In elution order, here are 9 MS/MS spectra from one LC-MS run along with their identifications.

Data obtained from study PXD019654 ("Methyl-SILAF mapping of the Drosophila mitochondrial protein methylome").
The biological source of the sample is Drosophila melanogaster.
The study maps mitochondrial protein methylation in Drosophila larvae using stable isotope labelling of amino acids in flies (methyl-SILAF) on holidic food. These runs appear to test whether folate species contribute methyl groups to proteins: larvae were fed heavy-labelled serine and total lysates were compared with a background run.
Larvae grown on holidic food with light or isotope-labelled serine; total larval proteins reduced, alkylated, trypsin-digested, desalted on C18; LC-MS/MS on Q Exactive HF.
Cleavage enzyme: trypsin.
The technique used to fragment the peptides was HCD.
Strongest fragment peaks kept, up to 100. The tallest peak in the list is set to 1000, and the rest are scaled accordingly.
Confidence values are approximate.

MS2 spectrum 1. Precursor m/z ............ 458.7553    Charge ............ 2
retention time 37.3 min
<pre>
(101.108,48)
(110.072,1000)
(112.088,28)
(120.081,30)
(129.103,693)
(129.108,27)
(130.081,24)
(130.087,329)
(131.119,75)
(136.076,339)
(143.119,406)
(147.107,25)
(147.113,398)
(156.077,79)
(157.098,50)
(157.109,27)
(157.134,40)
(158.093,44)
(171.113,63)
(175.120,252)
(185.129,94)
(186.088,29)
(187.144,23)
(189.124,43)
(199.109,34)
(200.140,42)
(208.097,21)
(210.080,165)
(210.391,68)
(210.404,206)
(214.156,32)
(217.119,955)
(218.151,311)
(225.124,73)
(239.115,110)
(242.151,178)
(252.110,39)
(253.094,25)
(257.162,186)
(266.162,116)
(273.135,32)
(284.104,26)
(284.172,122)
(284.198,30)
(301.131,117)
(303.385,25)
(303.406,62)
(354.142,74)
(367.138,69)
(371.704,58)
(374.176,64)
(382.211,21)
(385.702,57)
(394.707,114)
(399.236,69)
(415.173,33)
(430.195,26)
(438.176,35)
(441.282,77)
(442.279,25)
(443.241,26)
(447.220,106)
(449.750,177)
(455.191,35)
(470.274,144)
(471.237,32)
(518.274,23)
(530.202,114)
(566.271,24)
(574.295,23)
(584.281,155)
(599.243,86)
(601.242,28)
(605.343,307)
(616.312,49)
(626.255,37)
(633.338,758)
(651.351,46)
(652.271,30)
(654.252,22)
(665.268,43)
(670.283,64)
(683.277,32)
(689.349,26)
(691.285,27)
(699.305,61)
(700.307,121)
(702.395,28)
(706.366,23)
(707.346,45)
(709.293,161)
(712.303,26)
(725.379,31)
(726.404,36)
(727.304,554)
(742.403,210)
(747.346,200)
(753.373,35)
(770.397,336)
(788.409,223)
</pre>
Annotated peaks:
101.11 immonium K
110.07 immonium H
112.09 immonium R-NH3
129.10 y1-H2O
130.09 y1-NH3
136.08 immonium Y
147.11 y1
266.16 y2-H2O
284.17 y2
382.21 b3-NH3
385.70 b6^2+
399.24 b3
442.28 a4
449.75 parent-H2O^2+
470.27 b4
518.27 y4
605.34 a5
616.31 b5-NH3
633.34 b5
742.40 a6
753.37 b6-NH3
770.40 b6
Best match: RLEAYHK
Match confidence: good
Precursor error: +3.7 ppm
Share of listed intensity explained: 43%
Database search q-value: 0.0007

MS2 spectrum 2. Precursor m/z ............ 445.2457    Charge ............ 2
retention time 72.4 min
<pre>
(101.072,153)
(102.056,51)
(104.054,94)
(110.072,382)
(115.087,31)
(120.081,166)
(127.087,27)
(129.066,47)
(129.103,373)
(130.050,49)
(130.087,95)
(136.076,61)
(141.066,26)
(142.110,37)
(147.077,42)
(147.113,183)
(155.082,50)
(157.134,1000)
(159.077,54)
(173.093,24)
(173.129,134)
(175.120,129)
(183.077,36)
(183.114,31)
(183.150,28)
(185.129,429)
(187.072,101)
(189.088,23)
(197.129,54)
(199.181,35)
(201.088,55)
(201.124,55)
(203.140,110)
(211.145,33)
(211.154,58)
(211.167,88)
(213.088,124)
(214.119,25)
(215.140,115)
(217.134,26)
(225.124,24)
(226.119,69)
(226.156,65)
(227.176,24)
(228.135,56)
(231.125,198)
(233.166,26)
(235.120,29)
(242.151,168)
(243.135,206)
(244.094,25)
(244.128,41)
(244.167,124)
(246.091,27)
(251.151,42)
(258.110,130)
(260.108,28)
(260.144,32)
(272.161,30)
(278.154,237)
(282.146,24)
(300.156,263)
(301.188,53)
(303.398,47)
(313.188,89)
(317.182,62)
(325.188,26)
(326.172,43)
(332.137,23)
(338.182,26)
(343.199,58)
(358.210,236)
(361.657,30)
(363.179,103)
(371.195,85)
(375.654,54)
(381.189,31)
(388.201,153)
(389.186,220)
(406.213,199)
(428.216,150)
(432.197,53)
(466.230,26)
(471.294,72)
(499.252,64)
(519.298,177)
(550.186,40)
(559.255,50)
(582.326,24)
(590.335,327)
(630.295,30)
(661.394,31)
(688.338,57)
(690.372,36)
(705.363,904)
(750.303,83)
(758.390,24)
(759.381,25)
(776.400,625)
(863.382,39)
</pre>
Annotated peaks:
101.07 immonium Q
104.05 immonium M
129.10 y1-H2O
130.09 y1-NH3
147.11 y1
157.13 a2
159.08 int AD-CO
185.13 b2
187.07 int AD
242.15 int LQ
258.11 int ADA
260.11 int QM
260.14 y2-H2O
272.16 a3
278.15 y2
282.15 b3-H2O
300.16 b3
313.19 int ALQ
343.20 a4
371.20 b4
388.20 y3-H2O
389.19 y3-NH3
406.21 y3
428.22 int DALQ
519.30 y4
590.34 y5
688.34 y6-NH3
705.36 y6
758.39 y7-H2O
776.40 y7
Best match: LADALQMK
Match confidence: firm
Precursor error: +3.3 ppm
Share of listed intensity explained: 59%
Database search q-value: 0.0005

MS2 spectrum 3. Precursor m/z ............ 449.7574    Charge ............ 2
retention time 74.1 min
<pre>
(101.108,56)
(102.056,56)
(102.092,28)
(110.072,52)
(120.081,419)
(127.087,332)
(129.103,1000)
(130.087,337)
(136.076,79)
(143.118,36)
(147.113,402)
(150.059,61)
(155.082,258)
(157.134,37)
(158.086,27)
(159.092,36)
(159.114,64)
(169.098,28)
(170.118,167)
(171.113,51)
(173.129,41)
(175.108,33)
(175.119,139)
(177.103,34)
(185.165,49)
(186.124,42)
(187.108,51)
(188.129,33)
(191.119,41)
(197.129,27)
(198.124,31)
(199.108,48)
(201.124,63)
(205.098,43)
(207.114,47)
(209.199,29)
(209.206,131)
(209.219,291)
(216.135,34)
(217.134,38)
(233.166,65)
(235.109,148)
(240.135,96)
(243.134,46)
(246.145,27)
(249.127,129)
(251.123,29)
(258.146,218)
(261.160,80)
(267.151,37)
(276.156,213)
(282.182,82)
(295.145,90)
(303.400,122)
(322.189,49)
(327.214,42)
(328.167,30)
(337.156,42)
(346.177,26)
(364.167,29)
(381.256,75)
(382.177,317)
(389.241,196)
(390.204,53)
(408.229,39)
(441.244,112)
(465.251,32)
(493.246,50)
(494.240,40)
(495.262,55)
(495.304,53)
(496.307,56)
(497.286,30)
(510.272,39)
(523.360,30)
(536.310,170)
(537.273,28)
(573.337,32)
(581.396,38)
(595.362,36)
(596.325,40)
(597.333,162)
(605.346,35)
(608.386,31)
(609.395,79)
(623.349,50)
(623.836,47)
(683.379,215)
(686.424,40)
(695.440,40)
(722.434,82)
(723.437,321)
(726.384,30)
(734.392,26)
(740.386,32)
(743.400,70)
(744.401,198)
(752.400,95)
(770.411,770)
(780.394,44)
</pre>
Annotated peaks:
101.11 a1
102.06 immonium E
120.08 immonium F
129.10 y1-H2O
130.09 y1-NH3
147.11 y1
198.12 b2-H2O
199.11 b2-NH3
216.14 b2
258.15 y2-H2O
276.16 y2
346.18 b3-NH3
364.17 int SFF-H2O
382.18 int SFF
389.24 y3
390.20 int FLE
408.23 int FFL
441.24 parent-NH3^2+
493.25 b4-NH3
495.26 int SFFL
510.27 b4
536.31 y4
537.27 int FFLE
605.35 b5-H2O
683.38 y5
734.39 b6-H2O
752.40 b6
770.41 y6
Best match: KSFFLEK
Match confidence: firm
Precursor error: +4.7 ppm
Share of listed intensity explained: 49%
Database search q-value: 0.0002

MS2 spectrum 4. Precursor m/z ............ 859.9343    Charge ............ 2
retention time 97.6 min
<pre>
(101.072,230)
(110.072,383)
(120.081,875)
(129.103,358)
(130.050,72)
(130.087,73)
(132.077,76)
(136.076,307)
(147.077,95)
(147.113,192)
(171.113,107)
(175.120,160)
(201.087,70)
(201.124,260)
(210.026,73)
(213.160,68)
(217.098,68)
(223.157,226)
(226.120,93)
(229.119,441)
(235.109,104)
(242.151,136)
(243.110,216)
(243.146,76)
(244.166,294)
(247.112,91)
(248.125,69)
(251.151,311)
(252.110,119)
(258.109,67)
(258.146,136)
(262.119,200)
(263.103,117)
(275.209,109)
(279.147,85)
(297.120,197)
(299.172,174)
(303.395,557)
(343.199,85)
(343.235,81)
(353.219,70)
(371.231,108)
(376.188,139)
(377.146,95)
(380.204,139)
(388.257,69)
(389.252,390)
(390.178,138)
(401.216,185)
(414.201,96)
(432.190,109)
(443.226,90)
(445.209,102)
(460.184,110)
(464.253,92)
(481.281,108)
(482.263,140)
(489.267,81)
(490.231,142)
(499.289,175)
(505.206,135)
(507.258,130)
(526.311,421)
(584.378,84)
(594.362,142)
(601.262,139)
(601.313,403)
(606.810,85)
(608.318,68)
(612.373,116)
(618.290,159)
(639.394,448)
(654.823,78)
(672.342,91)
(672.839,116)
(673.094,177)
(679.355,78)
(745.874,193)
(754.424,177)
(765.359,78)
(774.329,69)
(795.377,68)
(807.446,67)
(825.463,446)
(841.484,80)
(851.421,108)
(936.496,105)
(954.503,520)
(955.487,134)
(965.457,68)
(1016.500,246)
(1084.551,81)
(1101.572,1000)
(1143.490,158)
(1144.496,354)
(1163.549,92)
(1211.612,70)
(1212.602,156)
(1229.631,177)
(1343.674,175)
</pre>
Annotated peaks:
101.07 immonium Q
110.07 immonium H
120.08 immonium F
129.10 y1-H2O
130.09 y1-NH3
147.11 y1
201.09 int EA
201.12 a2
223.16 int IH-CO
229.12 b2
235.11 int DF-CO
243.11 int NQ
243.15 int NK
251.15 int IH
252.11 int HN
262.12 int FN
263.10 int DF
275.21 y2
376.19 b3
377.15 int DFN
380.20 int HNK
389.25 y3
390.18 int FNQ
490.23 b4
505.21 int DFNQ
526.31 y4
601.26 b5-NH3
606.81 y10-NH3^2+
618.29 b5
639.39 y5
672.34 y11^2+
672.84 y11^2+ 13C
745.87 y12^2+
754.42 y6
765.36 b6
807.45 y7-H2O
825.46 y7
851.42 parent-NH3^2+
936.50 y8-H2O
954.50 y8
1084.55 y9-NH3
1101.57 y9
1211.61 y10-H2O
1212.60 y10-NH3
1229.63 y10
1343.67 y11
Best match: IDFNQFEADIHNKK
Match confidence: firm
Precursor error: +6.8 ppm
Share of listed intensity explained: 59%
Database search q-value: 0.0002

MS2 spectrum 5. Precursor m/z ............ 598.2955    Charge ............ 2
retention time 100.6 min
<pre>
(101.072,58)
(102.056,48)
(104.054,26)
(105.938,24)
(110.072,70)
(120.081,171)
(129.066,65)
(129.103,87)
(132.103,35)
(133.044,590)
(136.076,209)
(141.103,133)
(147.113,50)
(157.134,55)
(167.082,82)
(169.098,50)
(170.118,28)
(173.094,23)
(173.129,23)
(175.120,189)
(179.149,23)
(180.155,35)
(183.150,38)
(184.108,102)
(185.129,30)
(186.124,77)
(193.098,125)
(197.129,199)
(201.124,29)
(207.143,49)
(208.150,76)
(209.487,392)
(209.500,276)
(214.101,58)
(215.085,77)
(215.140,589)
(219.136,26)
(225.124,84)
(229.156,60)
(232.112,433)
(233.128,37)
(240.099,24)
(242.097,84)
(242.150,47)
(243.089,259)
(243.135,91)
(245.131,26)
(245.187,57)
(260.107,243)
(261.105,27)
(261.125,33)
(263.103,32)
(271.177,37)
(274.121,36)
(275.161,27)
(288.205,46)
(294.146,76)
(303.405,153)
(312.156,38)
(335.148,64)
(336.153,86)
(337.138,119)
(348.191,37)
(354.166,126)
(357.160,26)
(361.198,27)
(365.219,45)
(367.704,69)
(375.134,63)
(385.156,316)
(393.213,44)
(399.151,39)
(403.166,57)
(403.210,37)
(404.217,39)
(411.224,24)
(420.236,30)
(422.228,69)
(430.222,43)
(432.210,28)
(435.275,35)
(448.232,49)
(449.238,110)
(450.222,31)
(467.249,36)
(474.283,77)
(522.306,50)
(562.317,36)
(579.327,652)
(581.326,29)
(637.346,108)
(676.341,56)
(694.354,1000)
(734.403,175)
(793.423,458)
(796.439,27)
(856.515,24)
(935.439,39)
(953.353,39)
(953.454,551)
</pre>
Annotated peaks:
102.06 a1
120.08 immonium F
133.04 immonium C(cam)
175.12 y1
215.14 a2
225.12 b2-H2O
232.11 int C(+57.02)V-CO
243.14 b2
260.11 int C(+57.02)V
271.18 y2-NH3
274.12 int IC(+57.02)
288.21 y2
348.19 int SFL
375.13 int C(+57.02)VD
385.16 b3-H2O
403.17 b3
435.28 y3
522.31 y4
579.33 y5
676.34 y6-H2O
694.35 y6
793.42 y7
935.44 y8-H2O
953.45 y8
Best match: EIC(+57.02)VDGSFLR
Match confidence: firm
Precursor error: +5.1 ppm
Share of listed intensity explained: 53%
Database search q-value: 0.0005

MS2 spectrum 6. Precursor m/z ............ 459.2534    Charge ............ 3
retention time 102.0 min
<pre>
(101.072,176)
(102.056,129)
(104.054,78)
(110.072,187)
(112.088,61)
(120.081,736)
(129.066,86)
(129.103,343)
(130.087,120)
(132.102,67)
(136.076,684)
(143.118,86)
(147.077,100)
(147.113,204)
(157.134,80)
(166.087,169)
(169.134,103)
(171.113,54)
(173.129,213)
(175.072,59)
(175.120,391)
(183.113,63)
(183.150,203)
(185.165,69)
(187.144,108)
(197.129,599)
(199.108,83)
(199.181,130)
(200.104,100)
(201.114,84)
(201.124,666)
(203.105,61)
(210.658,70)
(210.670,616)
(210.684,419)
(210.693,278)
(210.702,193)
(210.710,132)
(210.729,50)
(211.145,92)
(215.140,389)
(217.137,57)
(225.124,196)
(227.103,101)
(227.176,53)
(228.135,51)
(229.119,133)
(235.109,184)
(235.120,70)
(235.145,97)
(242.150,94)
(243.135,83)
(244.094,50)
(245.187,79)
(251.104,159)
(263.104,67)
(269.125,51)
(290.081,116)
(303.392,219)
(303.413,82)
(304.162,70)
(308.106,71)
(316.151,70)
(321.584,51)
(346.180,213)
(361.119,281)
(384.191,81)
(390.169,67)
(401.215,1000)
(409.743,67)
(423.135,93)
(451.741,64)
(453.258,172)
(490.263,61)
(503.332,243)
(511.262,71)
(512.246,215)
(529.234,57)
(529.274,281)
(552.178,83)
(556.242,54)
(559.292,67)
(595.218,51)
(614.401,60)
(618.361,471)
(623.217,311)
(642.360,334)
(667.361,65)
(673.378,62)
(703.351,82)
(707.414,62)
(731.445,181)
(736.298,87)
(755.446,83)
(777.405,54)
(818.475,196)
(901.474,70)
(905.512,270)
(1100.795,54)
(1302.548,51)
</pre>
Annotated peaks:
102.06 a1
112.09 immonium R-NH3
129.10 y1-H2O
130.09 y1-NH3
147.11 y1
215.14 a2
225.12 b2-H2O
243.14 b2
409.74 y7^2+
453.26 y8^2+
503.33 y4
618.36 y5
731.45 y6
818.48 y7
905.51 y8
Best match: ELDLSSLDSIRK
Match confidence: firm
Precursor error: +2.1 ppm
Share of listed intensity explained: 19%
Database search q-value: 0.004

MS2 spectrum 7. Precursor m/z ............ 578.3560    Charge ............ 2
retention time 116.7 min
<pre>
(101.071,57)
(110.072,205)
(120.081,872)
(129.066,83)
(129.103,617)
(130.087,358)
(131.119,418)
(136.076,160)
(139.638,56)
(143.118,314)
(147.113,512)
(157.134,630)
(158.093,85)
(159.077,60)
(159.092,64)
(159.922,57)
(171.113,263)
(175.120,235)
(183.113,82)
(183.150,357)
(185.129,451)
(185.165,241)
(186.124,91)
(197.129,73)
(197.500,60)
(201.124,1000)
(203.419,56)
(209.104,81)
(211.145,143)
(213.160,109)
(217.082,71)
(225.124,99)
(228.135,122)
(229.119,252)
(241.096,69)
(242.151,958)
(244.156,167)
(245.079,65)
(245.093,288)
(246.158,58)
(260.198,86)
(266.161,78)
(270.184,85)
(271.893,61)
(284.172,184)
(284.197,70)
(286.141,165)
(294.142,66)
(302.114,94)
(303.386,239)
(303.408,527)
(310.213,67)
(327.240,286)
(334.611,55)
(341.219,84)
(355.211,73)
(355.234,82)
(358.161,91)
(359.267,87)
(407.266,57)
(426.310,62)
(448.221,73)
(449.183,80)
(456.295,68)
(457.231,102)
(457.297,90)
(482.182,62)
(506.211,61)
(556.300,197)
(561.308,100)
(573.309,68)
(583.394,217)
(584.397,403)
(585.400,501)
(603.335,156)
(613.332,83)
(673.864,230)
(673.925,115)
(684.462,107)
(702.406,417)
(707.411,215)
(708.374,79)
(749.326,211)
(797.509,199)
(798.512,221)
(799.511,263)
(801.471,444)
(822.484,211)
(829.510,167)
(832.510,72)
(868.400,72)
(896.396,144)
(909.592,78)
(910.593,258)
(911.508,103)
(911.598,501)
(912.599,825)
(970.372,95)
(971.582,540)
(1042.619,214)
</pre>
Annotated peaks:
129.10 y1-H2O
130.09 y1-NH3
147.11 y1
157.13 a2
185.13 b2
242.15 b3
270.18 int GLV
327.24 a4
341.22 int AGLV
355.23 b4
358.16 int DEL
359.27 y3
457.23 int VDEL
603.34 y5
702.41 y6
801.47 y7
971.58 y9
1042.62 y10
Best match: LAGLVVDELVK
Match confidence: firm
Precursor error: +5.5 ppm
Share of listed intensity explained: 30%
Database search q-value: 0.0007

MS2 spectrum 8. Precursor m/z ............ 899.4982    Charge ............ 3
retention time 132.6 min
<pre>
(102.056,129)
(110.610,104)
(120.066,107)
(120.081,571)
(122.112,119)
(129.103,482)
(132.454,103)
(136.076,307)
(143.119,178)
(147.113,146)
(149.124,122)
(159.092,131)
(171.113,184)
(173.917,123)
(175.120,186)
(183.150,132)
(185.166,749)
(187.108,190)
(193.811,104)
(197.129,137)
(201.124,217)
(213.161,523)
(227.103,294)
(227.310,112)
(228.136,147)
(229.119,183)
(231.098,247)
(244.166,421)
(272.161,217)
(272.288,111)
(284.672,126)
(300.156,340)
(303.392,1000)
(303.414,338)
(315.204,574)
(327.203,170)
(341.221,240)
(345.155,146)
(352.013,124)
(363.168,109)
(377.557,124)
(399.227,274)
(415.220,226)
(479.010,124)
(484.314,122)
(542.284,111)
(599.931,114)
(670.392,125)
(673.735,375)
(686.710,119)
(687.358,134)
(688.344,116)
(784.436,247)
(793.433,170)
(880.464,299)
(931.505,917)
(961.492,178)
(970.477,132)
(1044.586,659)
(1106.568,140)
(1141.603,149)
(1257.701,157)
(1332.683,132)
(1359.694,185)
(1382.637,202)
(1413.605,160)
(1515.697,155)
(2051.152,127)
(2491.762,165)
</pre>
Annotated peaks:
102.06 immonium E
120.08 immonium F
129.10 y1-H2O
147.11 y1
185.17 a2
213.16 b2
244.17 y2
300.16 int ADI
315.20 y3
327.20 int LNV
399.23 b4
670.39 y7
784.44 y8
931.51 y9
1044.59 y10
1257.70 y12
Best match: LVADIEGVTKDQGLNVLFNNAGIAPK
Match confidence: good
Precursor error: +6.8 ppm
Share of listed intensity explained: 40%
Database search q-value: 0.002

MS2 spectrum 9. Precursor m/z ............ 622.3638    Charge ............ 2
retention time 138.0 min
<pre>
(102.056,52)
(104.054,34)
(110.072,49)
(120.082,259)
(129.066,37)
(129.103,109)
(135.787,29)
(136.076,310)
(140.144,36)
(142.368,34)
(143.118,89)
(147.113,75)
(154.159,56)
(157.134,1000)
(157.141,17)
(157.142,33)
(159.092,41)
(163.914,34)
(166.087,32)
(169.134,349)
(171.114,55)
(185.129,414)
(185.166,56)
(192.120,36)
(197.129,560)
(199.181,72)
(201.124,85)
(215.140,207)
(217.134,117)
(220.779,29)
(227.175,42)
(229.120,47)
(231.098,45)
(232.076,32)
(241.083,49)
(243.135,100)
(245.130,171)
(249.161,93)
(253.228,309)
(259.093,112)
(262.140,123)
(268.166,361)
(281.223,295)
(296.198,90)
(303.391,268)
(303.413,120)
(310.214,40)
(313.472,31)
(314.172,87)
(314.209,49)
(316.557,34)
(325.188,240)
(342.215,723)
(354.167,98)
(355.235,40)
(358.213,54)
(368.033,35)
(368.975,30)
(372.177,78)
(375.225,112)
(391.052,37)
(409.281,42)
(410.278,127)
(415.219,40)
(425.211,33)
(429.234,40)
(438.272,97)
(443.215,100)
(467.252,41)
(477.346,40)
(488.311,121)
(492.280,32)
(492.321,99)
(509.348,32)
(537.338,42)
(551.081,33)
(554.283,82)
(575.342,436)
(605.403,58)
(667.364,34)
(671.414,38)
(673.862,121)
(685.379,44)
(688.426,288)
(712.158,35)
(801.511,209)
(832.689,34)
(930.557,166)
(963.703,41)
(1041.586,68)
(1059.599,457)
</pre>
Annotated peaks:
102.06 immonium E
129.10 y1-H2O
147.11 y1
157.13 a2
185.13 b2
262.14 y2
296.20 int LIS-H2O
314.17 b3
314.21 int LIS
354.17 int IEE-H2O
372.18 int IEE
375.23 y3
415.22 a4
429.23 int SLLD
443.22 b4
488.31 y4
575.34 y5
688.43 y6
801.51 y7
930.56 y8
1041.59 y9-H2O
1059.60 y9
Best match: AIEELISLLDK
Match confidence: firm
Precursor error: +4.8 ppm
Share of listed intensity explained: 37%
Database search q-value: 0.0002